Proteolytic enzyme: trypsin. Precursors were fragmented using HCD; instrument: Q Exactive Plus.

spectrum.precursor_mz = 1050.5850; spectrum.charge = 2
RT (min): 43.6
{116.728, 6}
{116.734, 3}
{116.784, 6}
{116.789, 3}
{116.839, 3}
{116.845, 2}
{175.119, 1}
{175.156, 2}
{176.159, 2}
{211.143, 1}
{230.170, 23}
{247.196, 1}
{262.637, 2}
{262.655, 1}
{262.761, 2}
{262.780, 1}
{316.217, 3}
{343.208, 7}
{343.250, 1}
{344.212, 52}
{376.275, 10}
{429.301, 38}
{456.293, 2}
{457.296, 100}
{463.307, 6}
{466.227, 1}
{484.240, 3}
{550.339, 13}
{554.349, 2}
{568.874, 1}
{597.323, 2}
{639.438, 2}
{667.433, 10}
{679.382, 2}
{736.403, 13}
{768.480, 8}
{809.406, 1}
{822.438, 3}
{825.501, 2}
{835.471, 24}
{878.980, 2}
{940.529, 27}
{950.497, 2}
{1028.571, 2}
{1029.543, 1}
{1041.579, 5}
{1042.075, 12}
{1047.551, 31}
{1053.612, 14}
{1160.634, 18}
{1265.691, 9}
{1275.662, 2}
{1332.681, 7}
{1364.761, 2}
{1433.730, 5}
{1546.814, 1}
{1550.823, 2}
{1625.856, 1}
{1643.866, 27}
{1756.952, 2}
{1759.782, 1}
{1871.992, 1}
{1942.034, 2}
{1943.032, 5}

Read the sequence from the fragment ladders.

Precursor m/z = 1050.5850, charge = 2+, neutral mass = 2099.155 Da.

y-ion ladder, read starting at the C-terminus, from H2O plus a proton (19.018):
y1 376.275: +357.257 = K(+229.16)
y2 463.307: +87.032 = S
y3 550.339: +87.032 = S
y4 679.382: +129.043 = E
y5 736.403: +57.021 = G
y6 835.471: +99.068 = V
y7 950.497: +115.026 = D
y8 1047.551: +97.054 = P
y9 1160.634: +113.083 = L/I
y10 1275.662: +115.028 = D
y11 1332.681: +57.019 = G
y12 1433.730: +101.049 = T
y13 1546.814: +113.084 = L/I
y14 1643.866: +97.052 = P
y15 1756.952: +113.086 = L/I
Mass difference, last y ion to MH+: 343.21 = N with the terminal +229.16

The b series is read from the N-terminus and starts from a proton (1.007):
b1 344.212: +343.205 = N with the terminal +229.16
b2 457.296: +113.084 = L/I
b3 554.349: +97.053 = P
b4 667.433: +113.084 = L/I
b5 768.480: +101.047 = T
b6 825.501: +57.021 = G
b7 940.529: +115.028 = D
b8 1053.612: +113.083 = L/I
b10 1265.691: +212.079 = possibly D + P (order not shown)
b11 1364.761: +99.070 = V
b 1550.823: +186.062 = possibly W, or A + D, or E + G (order not shown)
End of the b ladder to MH+ - H2O: 531.33 = unidentified residues

Assigned peptide [TMT6plex]-NIPLTGDIPDVGESSK[TMT6plex], theoretical mass 2099.152 Da. These steps cannot tell L from I.

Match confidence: high
Peak annotations:
* 457.296 = b2+
* 344.212 = b1+
* 429.301 = a2+
* 1047.551 = y8+
* 1643.866 = y14+
* 940.529 = b7+
* 835.471 = y6+
* 230.170 = tag ion
* 1160.634 = y9+
* 1053.612 = b8+
* 550.339 = y3+
* 736.403 = y5+
* 1042.075 = precursor-NH3++
* 376.275 = y1+
* 667.433 = b4+
* 1265.691 = b10+
* 768.480 = b5+
* 1332.681 = y11+
* 463.307 = y2+
* 1041.579 = precursor-H2O++
* 1433.730 = y12+
* 822.438 = y14++
* 316.217 = a1+
* 484.240 = PLTGD internal
* 554.349 = b3+
* 597.323 = PLTGDI internal
* 679.382 = y4+
* 1364.761 = b11+
* 950.497 = y7+
* 825.501 = b6+
* 1275.662 = y10+
* 878.980 = y15++
* 1550.823 = b13+
* 639.438 = a4+
* 1756.952 = y15+
* 1029.543 = y8-H2O+
* 1546.814 = y13+
* 1625.856 = y14-H2O+
* 211.143 = IP internal